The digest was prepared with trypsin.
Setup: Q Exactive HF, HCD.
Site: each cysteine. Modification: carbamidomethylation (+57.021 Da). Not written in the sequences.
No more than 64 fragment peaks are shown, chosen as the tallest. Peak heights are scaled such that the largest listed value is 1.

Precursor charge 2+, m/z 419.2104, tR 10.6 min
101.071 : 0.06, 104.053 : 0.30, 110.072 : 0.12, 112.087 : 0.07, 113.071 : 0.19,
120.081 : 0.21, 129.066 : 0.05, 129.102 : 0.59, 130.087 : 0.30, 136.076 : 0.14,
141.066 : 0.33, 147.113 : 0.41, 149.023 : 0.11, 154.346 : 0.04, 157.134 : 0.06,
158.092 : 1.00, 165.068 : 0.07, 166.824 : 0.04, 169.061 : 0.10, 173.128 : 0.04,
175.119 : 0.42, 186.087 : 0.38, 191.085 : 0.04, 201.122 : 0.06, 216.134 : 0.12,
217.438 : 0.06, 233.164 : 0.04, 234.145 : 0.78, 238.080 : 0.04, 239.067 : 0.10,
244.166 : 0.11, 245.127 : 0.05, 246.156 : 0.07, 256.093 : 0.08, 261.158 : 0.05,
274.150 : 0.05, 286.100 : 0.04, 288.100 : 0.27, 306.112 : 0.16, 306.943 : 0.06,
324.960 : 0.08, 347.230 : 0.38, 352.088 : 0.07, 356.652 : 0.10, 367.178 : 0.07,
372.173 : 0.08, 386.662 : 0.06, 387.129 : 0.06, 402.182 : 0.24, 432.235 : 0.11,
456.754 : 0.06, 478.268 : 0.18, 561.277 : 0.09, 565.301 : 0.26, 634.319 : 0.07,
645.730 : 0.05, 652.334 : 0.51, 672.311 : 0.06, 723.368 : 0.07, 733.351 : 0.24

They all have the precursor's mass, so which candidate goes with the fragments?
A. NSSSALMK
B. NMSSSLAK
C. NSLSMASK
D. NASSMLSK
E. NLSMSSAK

(D)
Compare the matched b and y ions: 2 for A, 2 for B, 3 for C, 8 for D and 2 for E.

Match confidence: 99%
Identified fragments: 104.053 (Imm-M), 129.102 (y1-18), 130.087 (y1-17), 147.113 (y1), 158.092 (a2), 169.061 (b2-17), 173.128 (int. LS-28), 186.087 (b2), 201.122 (int. LS), 216.134 (y2-18), 234.145 (y2), 245.127 (a3), 256.093 (b3-17), 274.150 (y5-18^2), 288.100 (int. SSM-18), 306.112 (int. SSM), 347.230 (y3), 478.268 (y4), 565.301 (y5), 634.319 (y6-18), 652.334 (y6), 723.368 (y7)